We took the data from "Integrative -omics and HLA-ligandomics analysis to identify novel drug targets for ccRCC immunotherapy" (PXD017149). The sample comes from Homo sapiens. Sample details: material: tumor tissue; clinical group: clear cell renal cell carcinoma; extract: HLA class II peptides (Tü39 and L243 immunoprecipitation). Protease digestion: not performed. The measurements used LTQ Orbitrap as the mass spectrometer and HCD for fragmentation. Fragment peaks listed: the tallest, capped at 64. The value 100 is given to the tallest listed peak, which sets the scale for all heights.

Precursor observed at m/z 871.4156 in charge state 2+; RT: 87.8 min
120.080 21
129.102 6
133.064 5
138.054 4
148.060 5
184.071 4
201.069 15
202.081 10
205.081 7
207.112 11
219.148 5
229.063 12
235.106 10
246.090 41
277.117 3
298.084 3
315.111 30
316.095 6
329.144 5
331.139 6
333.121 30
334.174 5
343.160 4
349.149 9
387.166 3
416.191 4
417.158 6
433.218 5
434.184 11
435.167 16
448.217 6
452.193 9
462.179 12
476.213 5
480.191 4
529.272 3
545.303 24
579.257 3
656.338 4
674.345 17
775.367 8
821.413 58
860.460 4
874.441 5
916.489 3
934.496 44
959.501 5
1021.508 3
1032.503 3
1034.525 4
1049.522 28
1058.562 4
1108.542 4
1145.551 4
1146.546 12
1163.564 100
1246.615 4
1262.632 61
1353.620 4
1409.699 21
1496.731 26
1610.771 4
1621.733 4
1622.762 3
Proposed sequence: MNSFVNDIFERIAGE 99%
Mods: none
Molecular formula: C76H116N20O25S
Monoisotopic mass: 1740.8141 Da
Bond coverage: 13 of 14
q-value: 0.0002
Residues whose order the peaks leave open: I12-A13
Marked peaks: 148.06: y1, 205.08: y2, 545.30: y5, 674.35: y6, 821.41: y7, 934.50: y8, 1049.52: y9, 1163.56: y10, 1262.63: y11, 1409.70: y12, 1496.73: y13, 1610.77: y14, 246.09: b2, 333.12: b3, 480.19: b4, 579.26: b5, 1353.62: b11, 656.34: y6-H2O, 916.49: y8-H2O, 1032.50: y9-NH3, 1145.55: y10-H2O, 1146.55: y10-NH3, 229.06: b2-NH3, 315.11: b3-H2O, 316.10: b3-NH3, 462.18: b4-H2O, 452.19: a4, 184.07: int(NS-H2O), 202.08: int(NS), 207.11: int(SF-CO), 235.11: int(SF), 277.12: int(FE), 329.14: int(VND), 331.14: int(NSF-H2O), 334.17: int(SFV), 343.16: int(NDI), 349.15: int(NSF), 433.22: int(FER), 448.22: int(NSFV), 476.21: int(FVND), 120.08: F immonium